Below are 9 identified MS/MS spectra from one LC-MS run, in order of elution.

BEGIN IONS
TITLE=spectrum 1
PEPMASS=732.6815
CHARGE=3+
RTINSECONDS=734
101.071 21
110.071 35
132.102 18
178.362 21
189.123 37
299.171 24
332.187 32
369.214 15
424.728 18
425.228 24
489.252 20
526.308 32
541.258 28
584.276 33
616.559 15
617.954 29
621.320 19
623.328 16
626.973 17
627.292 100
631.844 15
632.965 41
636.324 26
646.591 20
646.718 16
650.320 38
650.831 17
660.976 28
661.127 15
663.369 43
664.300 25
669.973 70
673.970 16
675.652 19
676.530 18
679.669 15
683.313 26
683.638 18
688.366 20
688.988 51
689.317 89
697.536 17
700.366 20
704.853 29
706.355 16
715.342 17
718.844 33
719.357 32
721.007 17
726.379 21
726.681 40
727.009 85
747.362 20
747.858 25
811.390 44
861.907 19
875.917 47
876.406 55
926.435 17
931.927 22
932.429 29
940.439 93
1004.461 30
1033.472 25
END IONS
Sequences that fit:
1. RQQLHGQEQGHHGQEEQGL (0.99)
Taxon: Homo sapiens | Neutral mass: 2195.023 Da | Stretches of unproven order: R1-L4, G6-Q7, Q9-H11
Assignments: 940.439 (b16 2+); 727.009 (precursor-NH3 3+); 875.917 (b15 2+); 811.390 (b14 2+); 663.369 (b5); 726.681 (precursor-H2O 3+); 650.320 (b11 2+); 189.123 (y2); 110.071 (immonium H); 718.844 (b12 2+); 526.308 (b4); 332.187 (b5 2+); 1004.461 (b17 2+); 932.429 (b16-NH3 2+ isotope); 747.858 (b13 2+ isotope); 299.171 (y3-H2O); 931.927 (b16-NH3 2+); 101.071 (immonium Q); 747.362 (b13 2+); 489.252 (b8 2+); 424.728 (b7 2+); 132.102 (y1)

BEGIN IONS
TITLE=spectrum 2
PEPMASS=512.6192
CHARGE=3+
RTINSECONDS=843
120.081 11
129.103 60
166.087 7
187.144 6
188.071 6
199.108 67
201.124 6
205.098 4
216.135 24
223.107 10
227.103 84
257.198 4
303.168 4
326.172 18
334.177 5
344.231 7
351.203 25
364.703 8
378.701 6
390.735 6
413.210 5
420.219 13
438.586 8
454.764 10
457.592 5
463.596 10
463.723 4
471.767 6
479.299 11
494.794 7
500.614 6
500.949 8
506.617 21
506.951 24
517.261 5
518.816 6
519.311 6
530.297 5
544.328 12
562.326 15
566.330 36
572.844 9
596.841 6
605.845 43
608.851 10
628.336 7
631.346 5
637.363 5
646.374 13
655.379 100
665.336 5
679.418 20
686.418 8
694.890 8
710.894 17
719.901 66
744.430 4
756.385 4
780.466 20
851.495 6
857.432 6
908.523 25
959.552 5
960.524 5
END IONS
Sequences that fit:
1. PEVSSKGATISKKGF (0.99)
Taxon: Homo sapiens | Neutral mass: 1534.836 Da | Stretches of unproven order: none
Assignments: 655.379 (y13 2+); 227.103 (b2); 199.108 (a2); 719.901 (y14 2+); 605.845 (y12 2+); 566.330 (y5); 351.203 (y3); 908.523 (y9); 506.951 (precursor-NH3 3+); 216.135 (int SK); 506.617 (precursor-H2O 3+); 679.418 (y6); 780.466 (y7); 326.172 (b3); 710.894 (y14-H2O 2+); 562.326 (y11 2+); 420.219 (b9-H2O 2+); 646.374 (y13-H2O 2+); 120.081 (immonium F); 479.299 (y4); 454.764 (y9 2+); 223.107 (y2); 166.087 (y1); 344.231 (int SKK); 628.336 (b6); 201.124 (int IS); 390.735 (y7 2+); 378.701 (b8 2+); 518.816 (y10 2+); 596.841 (y12-H2O 2+); 857.432 (b9); 851.495 (y8); 334.177 (y3-NH3); 413.210 (b4); 756.385 (b8); 303.168 (int SSK); 257.198 (int KK); 205.098 (y2-H2O)

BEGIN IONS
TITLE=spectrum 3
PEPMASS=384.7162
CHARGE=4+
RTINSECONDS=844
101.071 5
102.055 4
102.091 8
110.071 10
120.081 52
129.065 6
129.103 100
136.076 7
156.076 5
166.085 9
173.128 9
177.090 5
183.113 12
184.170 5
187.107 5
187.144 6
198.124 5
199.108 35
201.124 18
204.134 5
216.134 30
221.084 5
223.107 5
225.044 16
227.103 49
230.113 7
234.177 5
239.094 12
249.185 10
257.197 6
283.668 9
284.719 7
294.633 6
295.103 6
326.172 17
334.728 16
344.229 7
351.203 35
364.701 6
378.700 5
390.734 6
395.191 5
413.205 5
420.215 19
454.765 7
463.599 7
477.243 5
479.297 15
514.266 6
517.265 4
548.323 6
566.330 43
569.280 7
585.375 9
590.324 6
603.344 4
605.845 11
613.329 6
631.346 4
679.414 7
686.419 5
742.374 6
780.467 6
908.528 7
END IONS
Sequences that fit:
1. PEVSSKGATISKKGF (0.99)
Taxon: Homo sapiens | Neutral mass: 1534.836 Da | Stretches of unproven order: P1-E2, S5-K6, G7-A8
Assignments: 120.081 (immonium F); 227.103 (b2); 566.330 (y5); 351.203 (y3); 199.108 (a2); 216.134 (int SK); 420.215 (b9-H2O 2+); 201.124 (int IS); 326.172 (b3); 479.297 (y4); 183.113 (int IS-H2O); 605.845 (y12 2+); 166.085 (y1); 283.668 (y5 2+); 173.128 (int IS-CO); 679.414 (y6); 344.229 (int SKK); 908.528 (y9); 230.113 (int GAT); 454.765 (y9 2+); 390.734 (y7 2+); 780.467 (y7); 548.323 (y5-H2O); 257.197 (int KK); 129.065 (int GA); 101.071 (int GA-CO); 413.205 (b4); 187.107 (int VS); 378.700 (b8 2+); 198.124 (int SK-H2O); 395.191 (b4-H2O); 223.107 (y2); 102.055 (immonium E)

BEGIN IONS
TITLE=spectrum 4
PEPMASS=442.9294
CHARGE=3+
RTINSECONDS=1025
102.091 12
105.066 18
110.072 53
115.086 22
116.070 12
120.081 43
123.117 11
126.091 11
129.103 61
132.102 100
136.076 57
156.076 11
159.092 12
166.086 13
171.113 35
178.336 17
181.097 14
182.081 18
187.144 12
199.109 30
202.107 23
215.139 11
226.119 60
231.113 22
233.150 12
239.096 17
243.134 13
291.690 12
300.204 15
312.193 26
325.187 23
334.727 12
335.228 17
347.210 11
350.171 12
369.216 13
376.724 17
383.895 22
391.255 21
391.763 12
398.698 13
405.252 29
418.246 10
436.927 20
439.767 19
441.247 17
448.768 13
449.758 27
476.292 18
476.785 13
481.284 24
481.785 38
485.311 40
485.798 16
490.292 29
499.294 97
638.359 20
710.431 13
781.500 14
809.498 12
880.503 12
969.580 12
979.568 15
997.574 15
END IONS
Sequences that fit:
1. TRKVPQVSTPTL (0.99)
Taxon: Bos taurus | Neutral mass: 1325.766 Da | Stretches of unproven order: T1-P5
Assignments: 132.102 (y1); 499.294 (b9 2+); 490.292 (b9-H2O 2+); 405.252 (b7 2+); 312.193 (y3-H2O); 325.187 (int VPQ); 436.927 (precursor-H2O 3+); 439.767 (b8-H2O 2+); 979.568 (b9-H2O); 997.574 (b9); 781.500 (a7); 448.768 (b8 2+); 710.431 (b6); 291.690 (b5 2+); 809.498 (b7); 233.150 (y2); 969.580 (a9); 347.210 (b6-NH3 2+); 215.139 (y2-H2O)

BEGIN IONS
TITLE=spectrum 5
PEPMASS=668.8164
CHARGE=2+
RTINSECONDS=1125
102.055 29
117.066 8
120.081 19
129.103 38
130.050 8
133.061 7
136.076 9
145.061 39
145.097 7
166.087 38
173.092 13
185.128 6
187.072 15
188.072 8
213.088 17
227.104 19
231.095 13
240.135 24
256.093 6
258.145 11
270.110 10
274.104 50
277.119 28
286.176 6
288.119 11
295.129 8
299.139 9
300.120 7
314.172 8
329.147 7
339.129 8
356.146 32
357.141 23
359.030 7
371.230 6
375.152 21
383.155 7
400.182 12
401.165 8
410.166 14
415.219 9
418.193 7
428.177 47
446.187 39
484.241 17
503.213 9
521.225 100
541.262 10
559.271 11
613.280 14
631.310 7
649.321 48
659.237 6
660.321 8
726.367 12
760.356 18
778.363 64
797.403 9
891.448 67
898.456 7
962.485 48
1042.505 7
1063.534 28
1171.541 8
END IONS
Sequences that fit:
1. SGETAIEKPEEF (0.99)
Taxon: Homo sapiens | Neutral mass: 1335.618 Da | Stretches of unproven order: S1-G2, P9-E10
Assignments: 521.225 (y4); 891.448 (y7); 778.363 (y6); 274.104 (b3); 649.321 (y5); 962.485 (y8); 428.177 (b5-H2O); 145.061 (b2); 446.187 (b5); 166.087 (y1); 356.146 (int PEE); 102.055 (immonium E); 277.119 (y2-H2O); 1063.534 (y9); 240.135 (int EK-H2O); 357.141 (b4-H2O); 375.152 (b4); 227.104 (int PE); 120.081 (immonium F); 760.356 (y6-H2O); 484.241 (int EKPE); 187.072 (int GE); 173.092 (int TA); 288.119 (int GET); 559.271 (b6); 258.145 (int EK); 270.110 (int GET-H2O); 541.262 (b6-H2O); 503.213 (y4-H2O); 415.219 (int ETAI); 314.172 (int AIE); 117.066 (a2); 1171.541 (b11); 295.129 (y2); 1042.505 (b10); 145.097 (int TA-CO); 631.310 (y5-H2O); 418.193 (a5); 256.093 (b3-H2O); 286.176 (int TAI); 185.128 (int AI); 371.230 (int IEK)

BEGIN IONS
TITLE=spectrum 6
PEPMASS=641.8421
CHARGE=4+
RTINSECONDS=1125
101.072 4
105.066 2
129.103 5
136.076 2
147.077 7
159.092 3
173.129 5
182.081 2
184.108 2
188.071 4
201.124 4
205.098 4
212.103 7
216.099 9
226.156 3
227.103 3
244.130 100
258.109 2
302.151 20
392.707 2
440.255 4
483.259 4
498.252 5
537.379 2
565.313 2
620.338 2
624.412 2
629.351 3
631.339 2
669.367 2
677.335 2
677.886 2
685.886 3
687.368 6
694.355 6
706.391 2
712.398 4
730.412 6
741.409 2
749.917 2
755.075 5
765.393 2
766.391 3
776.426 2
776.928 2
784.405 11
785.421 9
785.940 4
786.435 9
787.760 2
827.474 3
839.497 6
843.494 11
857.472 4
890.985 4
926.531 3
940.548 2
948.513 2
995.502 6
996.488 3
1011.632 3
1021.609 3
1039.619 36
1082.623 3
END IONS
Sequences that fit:
1. SQTEKLVAGKSQIQAPNPKQEPW (0.99)
Taxon: Homo sapiens | Neutral mass: 2563.339 Da | Stretches of unproven order: S1-Q2, T3-L6, G9-S11, P16-N17, P18-K19, Q20-E21
Assignments: 302.151 (y2); 784.405 (y6); 785.421 (b15 2+); 216.099 (b2); 786.435 (b7); 995.502 (y8); 687.368 (b6); 694.355 (int PNPKQE); 755.075 (b21 3+); 498.252 (y8 2+); 890.985 (b17 2+); 483.259 (int PKQE); 857.472 (b8); 101.072 (immonium Q); 205.098 (y1); 685.886 (b13 2+); 159.092 (immonium W); 766.391 (y6-H2O); 629.351 (b12 2+); 749.917 (b14 2+); 776.928 (b15-NH3 2+); 741.409 (b14-NH3 2+); 669.367 (b19 3+); 392.707 (y6 2+); 565.313 (b11 2+); 776.426 (b15-H2O 2+); 620.338 (b12-H2O 2+)

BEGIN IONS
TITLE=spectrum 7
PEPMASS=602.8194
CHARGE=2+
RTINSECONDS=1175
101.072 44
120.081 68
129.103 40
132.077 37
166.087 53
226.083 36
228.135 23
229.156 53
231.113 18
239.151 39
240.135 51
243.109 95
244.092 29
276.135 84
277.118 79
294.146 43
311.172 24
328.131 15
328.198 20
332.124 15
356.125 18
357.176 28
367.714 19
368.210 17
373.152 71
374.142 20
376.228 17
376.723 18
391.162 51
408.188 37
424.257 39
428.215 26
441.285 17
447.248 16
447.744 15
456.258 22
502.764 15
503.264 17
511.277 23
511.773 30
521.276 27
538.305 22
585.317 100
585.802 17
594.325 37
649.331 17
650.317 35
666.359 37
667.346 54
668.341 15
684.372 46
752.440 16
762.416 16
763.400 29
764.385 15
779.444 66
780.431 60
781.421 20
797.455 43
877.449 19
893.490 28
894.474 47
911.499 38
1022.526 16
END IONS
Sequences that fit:
1. QKALNEINQF (0.99)
Taxon: Bos taurus | Neutral mass: 1203.624 Da | Stretches of unproven order: Q1-A3
Assignments: 243.109 (int NQ); 276.135 (y2-H2O); 277.118 (y2-NH3); 120.081 (immonium F); 779.444 (b7-H2O); 780.431 (b7-NH3); 667.346 (b6-NH3); 166.087 (y1); 391.162 (y3-NH3); 240.135 (b2-NH3); 894.474 (b8-NH3); 684.372 (b6); 101.072 (a1); 797.455 (b7); 294.146 (y2); 239.151 (b2-H2O); 424.257 (b4-NH3); 911.499 (b8); 408.188 (y3); 666.359 (b6-H2O); 226.083 (int NE-H2O); 650.317 (y5); 511.773 (b9-NH3 2+); 244.092 (int NE); 357.176 (int LNE); 893.490 (b8-H2O); 521.276 (y4); 428.215 (int ALNE); 311.172 (b3-NH3); 228.135 (int LN); 511.277 (b9-H2O 2+); 538.305 (b5-NH3); 456.258 (b8 2+); 328.198 (b3); 877.449 (y7); 441.285 (b4); 503.264 (y4-H2O); 1022.526 (b9-NH3); 447.248 (b8-H2O 2+); 447.744 (b8-NH3 2+)

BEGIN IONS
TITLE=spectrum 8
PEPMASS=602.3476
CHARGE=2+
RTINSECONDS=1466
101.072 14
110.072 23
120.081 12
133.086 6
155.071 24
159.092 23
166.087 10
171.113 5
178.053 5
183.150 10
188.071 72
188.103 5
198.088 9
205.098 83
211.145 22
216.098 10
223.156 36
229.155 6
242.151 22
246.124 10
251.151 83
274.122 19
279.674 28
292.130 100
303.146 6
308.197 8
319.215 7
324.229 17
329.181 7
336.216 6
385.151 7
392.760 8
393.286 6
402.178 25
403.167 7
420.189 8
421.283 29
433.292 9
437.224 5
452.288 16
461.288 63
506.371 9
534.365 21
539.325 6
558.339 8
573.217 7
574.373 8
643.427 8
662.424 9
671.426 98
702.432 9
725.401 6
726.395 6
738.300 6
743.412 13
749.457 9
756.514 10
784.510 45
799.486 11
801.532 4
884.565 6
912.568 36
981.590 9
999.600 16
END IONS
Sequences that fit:
1. HLPLPLLQSW (0.98)
Taxon: Bos taurus | Neutral mass: 1202.681 Da | Stretches of unproven order: H1-L2, P3-L4
Assignments: 292.130 (y2); 671.426 (b6); 251.151 (b2); 205.098 (y1); 461.288 (b4); 784.510 (b7); 223.156 (a2); 912.568 (b8); 421.283 (int LPLP); 279.674 (b5 2+); 402.178 (y3-H2O); 159.092 (immonium W); 110.072 (immonium H); 211.145 (int LP); 242.151 (int LQ); 534.365 (int PLPLL); 274.122 (y2-H2O); 324.229 (int LPL); 452.288 (int PLLQ); 999.600 (b9); 101.072 (immonium Q); 743.412 (y6); 216.098 (int QS); 183.150 (int LP-CO); 756.514 (a7); 662.424 (int PLPLLQ); 198.088 (int QS-H2O); 433.292 (a4); 981.590 (b9-H2O); 558.339 (b5); 420.189 (y3); 392.760 (b7 2+); 308.197 (int PLP); 643.427 (a6); 403.167 (y3-NH3); 329.181 (int LQS); 336.216 (b6 2+); 725.401 (y6-H2O); 188.103 (int QS-CO)

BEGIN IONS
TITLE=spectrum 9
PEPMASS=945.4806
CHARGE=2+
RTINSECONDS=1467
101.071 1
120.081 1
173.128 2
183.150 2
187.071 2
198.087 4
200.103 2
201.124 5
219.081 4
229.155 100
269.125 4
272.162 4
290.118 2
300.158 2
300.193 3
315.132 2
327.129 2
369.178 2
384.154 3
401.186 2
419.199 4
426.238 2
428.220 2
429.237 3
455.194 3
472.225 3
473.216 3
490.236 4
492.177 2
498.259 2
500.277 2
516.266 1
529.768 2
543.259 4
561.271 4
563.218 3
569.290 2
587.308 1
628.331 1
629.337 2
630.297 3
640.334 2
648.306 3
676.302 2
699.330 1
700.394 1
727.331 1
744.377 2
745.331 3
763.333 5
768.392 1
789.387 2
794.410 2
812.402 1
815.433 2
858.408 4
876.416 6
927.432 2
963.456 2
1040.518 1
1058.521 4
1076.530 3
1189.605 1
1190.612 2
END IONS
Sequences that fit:
1. SLAM(ox)AASDISLLDAQSAPL (0.99)
Taxon: Bos taurus | Neutral mass: 1888.947 Da | Stretches of unproven order: S1-L2, D13-S16, P18-L19
Assignments: 229.155 (y2); 876.416 (b9); 763.333 (b8); 201.124 (b2); 858.408 (b9-H2O); 543.259 (b6-H2O); 272.162 (b3); 219.081 (int AM(ox)); 561.271 (b6); 1058.521 (b11-H2O); 490.236 (b5); 419.199 (b4); 472.225 (b5-H2O); 300.193 (y3); 429.237 (int DISL); 648.306 (b7); 745.331 (b8-H2O); 1076.530 (b11); 630.297 (b7-H2O); 963.456 (b10); 290.118 (int AM(ox)A); 173.128 (a2); 426.238 (b5-CH4SO); 569.290 (y6-NH3); 401.186 (b4-H2O); 315.132 (int DAQ); 187.071 (int DA); 200.103 (int AQ); 1190.612 (b12 isotope); 498.259 (y5-NH3); 300.158 (int LDA); 428.220 (int LDAQ); 1189.605 (b12); 101.071 (immonium Q); 699.330 (b8-CH4SO)

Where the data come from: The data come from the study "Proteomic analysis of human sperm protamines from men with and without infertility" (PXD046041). Taxon: Homo sapiens. Experimental condition: material: sperm; extract: acid-extracted protamines, gel bands of protamine 1 and 2. Proteolysis was carried out with chymotrypsin. Note that the instrument was Orbitrap Fusion Lumos.